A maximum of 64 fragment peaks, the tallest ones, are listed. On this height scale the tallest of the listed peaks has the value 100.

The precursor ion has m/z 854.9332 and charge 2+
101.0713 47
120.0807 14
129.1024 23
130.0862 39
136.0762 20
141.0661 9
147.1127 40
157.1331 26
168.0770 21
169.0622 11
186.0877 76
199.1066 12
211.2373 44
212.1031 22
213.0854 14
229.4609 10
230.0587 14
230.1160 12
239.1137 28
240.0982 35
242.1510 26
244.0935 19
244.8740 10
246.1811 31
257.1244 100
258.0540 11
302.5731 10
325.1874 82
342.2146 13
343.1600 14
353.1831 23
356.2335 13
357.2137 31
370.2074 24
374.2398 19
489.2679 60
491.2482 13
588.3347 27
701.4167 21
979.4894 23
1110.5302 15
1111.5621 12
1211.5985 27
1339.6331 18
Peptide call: QGAIQTMDYLVDQVK
Confidence: high
Mods: none
Elemental formula: C74H121N19O25S
Precursor mass error: +1.0 ppm
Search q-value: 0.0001
Protein: Thiol:disulfide interchange protein (H16_A0161, Q0KFA8)
Protein's organism: Cupriavidus necator
Neutral mass: 1707.852 Da
Annotated peaks: 101.0713 [a1+]; 129.1024 [y1-H2O+]; 130.0862 [y1-NH3+]; 136.0762 [imm Y]; 147.1127 [y1+]; 168.0770 [b2-H2O+]; 169.0622 [b2-NH3+]; 186.0877 [b2+]; 239.1137 [b3-H2O+]; 240.0982 [b3-NH3+]; 242.1510 [int(IQ)]; 244.0935 [int(DQ)]; 246.1811 [y2+]; 257.1244 [b3+]; 342.2146 [a4+]; 343.1600 [int(VDQ)]; 353.1831 [b4-NH3+]; 357.2137 [y3-NH3+]; 370.2074 [b4+]; 374.2398 [y3+]; 489.2679 [y4+]; 491.2482 [int(DYLV)]; 588.3347 [y5+]; 701.4167 [y6+]; 1211.5985 [y10+]

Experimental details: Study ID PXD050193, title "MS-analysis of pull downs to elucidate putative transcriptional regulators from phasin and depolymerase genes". Organism(s): Cupriavidus necator H16. Experimental condition: strain: Re2058/pCB113 (derived from H16); material: promoter pull-down eluate from crude protein extract; medium: mineral salts medium with canola oil and urea; treatment: promoter DNA pull-down. Proteins were subjected to digestion with trypsin. Acquisition instrument: Q Exactive HF. Multiply charged fragments may be listed at their singly charged m/z, since the data were charge-deconvoluted.